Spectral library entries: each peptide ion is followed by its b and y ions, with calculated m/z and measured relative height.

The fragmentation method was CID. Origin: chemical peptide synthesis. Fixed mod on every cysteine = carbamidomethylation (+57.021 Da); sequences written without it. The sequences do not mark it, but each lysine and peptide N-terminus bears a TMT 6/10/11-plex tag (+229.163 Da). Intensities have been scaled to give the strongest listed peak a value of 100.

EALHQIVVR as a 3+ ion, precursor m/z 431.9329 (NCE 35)
175.119;9 "y1"
274.187;5 "y2"
307.703;3 "y5(2+)"
340.700;53 "b4(2+)"
359.213;8 "b1"
373.256;29 "y3"
376.232;23 "y6(2+)"
404.729;100 "b5(2+)"
461.271;24 "b6(2+)"
468.293;9 "y8(2+)"
486.340;56 "y4"
510.806;13 "b7(2+)"
543.334;56 "b3"
560.340;5 "b8(2+)"
614.398;60 "y5"
680.393;26 "b4"
751.457;2 "y6"

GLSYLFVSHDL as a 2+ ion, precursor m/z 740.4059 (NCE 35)
384.188;9 "y3"
400.276;1 "b2"
471.220;15 "y4"
487.308;2 "b3"
570.288;6 "y5"
597.314;1 "y10(2+)"
617.345;7 "b9(2+)"
650.371;8 "b4"
674.859;100 "b10(2+)"
717.357;11 "y6"
763.455;21 "b5"
830.441;2 "y7"
910.524;31 "b6"
1009.592;49 "b7"
1080.536;2 "y9"
1096.624;30 "b8"

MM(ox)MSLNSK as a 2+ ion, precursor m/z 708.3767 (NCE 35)
361.211;80 "b1"
376.276;60 "y1"
463.308;80 "y2"
508.246;20 "b2"
577.351;80 "y3"
639.287;80 "b3"
690.435;60 "y4"
777.467;100 "y5"
839.403;20 "b5"
908.507;80 "y6"
953.446;20 "b6"
1055.543;40 "y7"

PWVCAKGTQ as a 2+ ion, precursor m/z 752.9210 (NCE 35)
248.124;3 "y2"
331.705;1 "y4(2+)"
513.302;43 "b2"
589.813;4 "y8(2+)"
600.852;84 "b6(2+)"
612.371;48 "b3"
629.363;36 "b7(2+)"
662.403;23 "y4"
679.886;100 "b8(2+)"
733.441;24 "y5"
772.401;17 "b4"
843.438;13 "b5"
893.471;72 "y6"
992.540;38 "y7"
1178.619;14 "y8"
1200.696;3 "b6"
1257.718;5 "b7"
1358.766;1 "b8"

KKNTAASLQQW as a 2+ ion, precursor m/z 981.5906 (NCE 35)
587.428;5 "b1"
615.911;17 "b5(2+)"
651.429;26 "b6(2+)"
694.945;35 "b7(2+)"
751.487;30 "b8(2+)"
803.405;2 "y7"
815.516;100 "b9(2+)"
879.546;68 "b10(2+)"
904.452;5 "y8"
944.686;4 "b2"
1058.729;6 "b3"
1159.777;4 "b4"
1230.814;8 "b5"
1301.851;10 "b6"
1375.753;4 "y10"
1388.883;5 "b7"
1501.967;8 "b8"
1630.026;6 "b9"

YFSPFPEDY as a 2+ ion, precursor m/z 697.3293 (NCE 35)
297.108;4 "y2"
523.203;76 "y4"
540.302;17 "b2"
627.334;13 "b3"
670.272;18 "y5"
767.325;10 "y6"
854.357;5 "y7"
871.455;100 "b5"
1097.551;7 "b7"
1212.578;5 "b8"

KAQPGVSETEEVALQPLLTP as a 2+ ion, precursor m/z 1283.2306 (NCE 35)
540.339;2 "y5"
587.428;1 "b1"
658.465;1 "b2"
743.419;3 "b10(2+)"
786.524;6 "b3"
807.941;8 "b11(2+)"
857.475;10 "b12(2+)"
892.993;21 "b13(2+)"
940.598;1 "b5"
949.535;26 "b14(2+)"
1013.565;100 "b15(2+)"
1039.666;3 "b6"
1062.091;1 "b16(2+)"
1118.633;17 "b17(2+)"
1175.175;23 "b18(2+)"
1225.699;33 "b19(2+)"
1255.741;1 "b8"
1485.831;1 "b10"
1614.874;2 "b11"
1713.942;5 "b12"
1784.979;4 "b13"
1898.063;8 "b14"

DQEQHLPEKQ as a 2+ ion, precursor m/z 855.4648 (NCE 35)
345.197;9 "b1"
473.256;4 "b2"
504.334;11 "y2"
602.298;13 "b3"
603.801;4 "b8(2+)"
619.341;3 "y8(2+)"
633.377;2 "y3"
683.370;4 "y9(2+)"
730.430;100 "y4"
782.430;42 "b9(2+)"
843.514;11 "y5"
867.416;25 "b5"
980.573;62 "y6"
1108.631;4 "y7"
1206.595;6 "b8"
1237.674;2 "y8"
1365.732;5 "y9"

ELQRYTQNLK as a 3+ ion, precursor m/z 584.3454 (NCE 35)
359.213;21 "b1"
376.276;57 "y1"
378.732;18 "b4(2+)"
472.297;21 "b2"
489.360;46 "y2"
574.817;18 "b7(2+)"
576.340;7 "y7(2+)"
600.355;18 "b3"
603.403;39 "y3"
631.838;100 "b8(2+)"
640.370;11 "y8(2+)"
688.380;14 "b9(2+)"
696.912;86 "y9(2+)"
731.461;18 "y4"
832.509;14 "y5"
995.572;11 "y6"

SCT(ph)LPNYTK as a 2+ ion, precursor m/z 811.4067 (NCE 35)
317.202;2 "b1"
376.276;9 "y1"
377.718;3 "y4(2+)"
477.233;10 "b2"
640.387;7 "y3"
658.247;4 "b3"
754.430;23 "y4"
771.331;100 "b4"
851.482;79 "y5"
964.567;73 "y6"
982.427;2 "b6"
1145.490;3 "b7"
1246.538;1 "b8"

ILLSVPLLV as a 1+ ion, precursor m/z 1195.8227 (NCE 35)
343.254;2 "b1"
441.307;2 "y4"
456.338;15 "b2"
569.422;25 "b3"
656.454;34 "b4"
755.523;100 "b5"
852.576;2 "b6"
853.576;2 "y8"
965.660;18 "b7"
1078.744;49 "b8"

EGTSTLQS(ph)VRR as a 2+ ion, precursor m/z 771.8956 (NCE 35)
331.220;8 "y2"
359.213;35 "b1"
363.176;3 "y5(2+)"
416.234;16 "b2"
419.718;4 "y6(2+)"
430.288;9 "y3"
470.242;2 "y7(2+)"
513.758;7 "y8(2+)"
517.282;11 "b3"
564.282;4 "y9(2+)"
592.793;12 "y10(2+)"
597.287;15 "y4"
604.314;18 "b4"
684.840;27 "b10(2+)"
705.362;100 "b5"
725.345;37 "y5"
818.446;9 "b6"
838.430;8 "y6"
939.477;9 "y7"
946.504;30 "b7"
1026.509;12 "y8"
1113.503;2 "b8"
1127.557;4 "y9"
1184.578;32 "y10"
1212.571;3 "b9"
1368.672;21 "b10"